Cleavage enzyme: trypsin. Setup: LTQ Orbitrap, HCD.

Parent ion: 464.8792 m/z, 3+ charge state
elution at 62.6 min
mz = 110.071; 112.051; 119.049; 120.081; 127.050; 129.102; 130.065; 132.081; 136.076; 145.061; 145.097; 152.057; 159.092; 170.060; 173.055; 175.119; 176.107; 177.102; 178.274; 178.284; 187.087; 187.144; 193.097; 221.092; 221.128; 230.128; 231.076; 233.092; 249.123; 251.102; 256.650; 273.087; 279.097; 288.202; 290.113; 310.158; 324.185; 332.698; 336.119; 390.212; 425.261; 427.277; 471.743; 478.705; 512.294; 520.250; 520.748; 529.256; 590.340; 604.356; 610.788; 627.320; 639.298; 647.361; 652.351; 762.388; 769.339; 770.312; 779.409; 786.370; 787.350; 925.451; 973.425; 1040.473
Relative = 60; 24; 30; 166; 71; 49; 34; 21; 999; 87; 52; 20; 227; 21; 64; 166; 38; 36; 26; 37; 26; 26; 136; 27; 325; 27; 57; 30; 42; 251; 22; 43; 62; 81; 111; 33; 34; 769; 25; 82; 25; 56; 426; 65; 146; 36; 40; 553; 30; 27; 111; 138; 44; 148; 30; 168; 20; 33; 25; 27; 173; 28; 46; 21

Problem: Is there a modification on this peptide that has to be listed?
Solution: No, none to report.

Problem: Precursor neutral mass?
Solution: Taking the proton mass 1.00728 off the m/z and then multiplying by 3 gives 1391.616 Da.

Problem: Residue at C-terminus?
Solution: It is arginine (R).

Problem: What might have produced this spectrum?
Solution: DGYDYDGYRLR 0.99

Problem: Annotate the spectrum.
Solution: 136.076 = Y immonium, 145.061 = a2, 173.055 = b2, 175.119 = y1, 193.097 = int. GY-CO, 221.092 = int. GY, 251.102 = int. YD-CO, 279.097 = int. YD, 288.202 = y2, 324.185 = y5-NH3²⁺, 332.698 = y5²⁺, 336.119 = b3, 390.212 = y6²⁺, 427.277 = y3-NH3, 471.743 = y7²⁺, 520.250 = y8-H2O²⁺, 520.748 = y8-NH3²⁺, 529.256 = y8²⁺, 590.340 = y4-NH3, 610.788 = y9²⁺, 639.298 = y10²⁺, 647.361 = y5-NH3, 762.388 = y6-NH3, 779.409 = y6, 925.451 = y7-NH3, 1040.473 = y8-NH3

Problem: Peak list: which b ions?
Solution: b2 and b3.

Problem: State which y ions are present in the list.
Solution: y1, y2, y5, y6, y7, y8, y9 and y10.

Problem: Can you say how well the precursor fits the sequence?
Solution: Calculated m/z 464.8775 implies an error of +3.7 ppm.